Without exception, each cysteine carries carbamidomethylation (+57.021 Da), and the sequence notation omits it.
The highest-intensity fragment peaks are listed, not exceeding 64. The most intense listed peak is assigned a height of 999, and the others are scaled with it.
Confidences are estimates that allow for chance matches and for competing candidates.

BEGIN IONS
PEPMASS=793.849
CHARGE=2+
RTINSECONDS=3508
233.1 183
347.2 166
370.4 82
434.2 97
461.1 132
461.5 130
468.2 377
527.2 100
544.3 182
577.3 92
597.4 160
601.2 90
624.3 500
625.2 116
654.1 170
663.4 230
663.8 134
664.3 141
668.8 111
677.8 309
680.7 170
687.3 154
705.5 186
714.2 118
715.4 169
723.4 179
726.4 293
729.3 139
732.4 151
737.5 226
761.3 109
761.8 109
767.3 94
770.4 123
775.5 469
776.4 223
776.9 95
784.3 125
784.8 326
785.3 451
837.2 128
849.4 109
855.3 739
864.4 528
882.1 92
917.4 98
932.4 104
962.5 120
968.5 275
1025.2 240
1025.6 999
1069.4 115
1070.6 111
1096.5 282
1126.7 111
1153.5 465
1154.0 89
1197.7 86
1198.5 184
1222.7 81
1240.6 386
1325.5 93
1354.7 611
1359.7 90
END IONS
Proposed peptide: TMNSGAGIEEESFSK
Estimated confidence: confident, 99%
Mods: none; Elemental formula: C65H103N17O27S; Explained intensity: 48%; Bond coverage: 10 of 14; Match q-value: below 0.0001
Annotated peaks:
b2: 233.1
b3: 347.2
b4: 434.2
y4: 468.2
b6-H2O: 544.3
y11^2+: 577.3
y5: 597.4
y13^2+: 677.8
b8-NH3: 715.4
y6: 726.4
b8: 732.4
prec-H2O^2+: 785.3
y7: 855.3
y8: 968.5
y9: 1025.6
y10: 1096.5
y11: 1153.5
y12: 1240.6
a13: 1325.5
y13: 1354.7

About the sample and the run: Sample species: Prymnesium parvum. Recorded for this sample: strain: 12B1; material: lyophilized cell pellet; extract: tryptic peptides (urea/SDS lysate). Protein cleavage by trypsin. Acquired on Orbitrap Fusion with CID. Fragment tolerance: 0.5 m/z.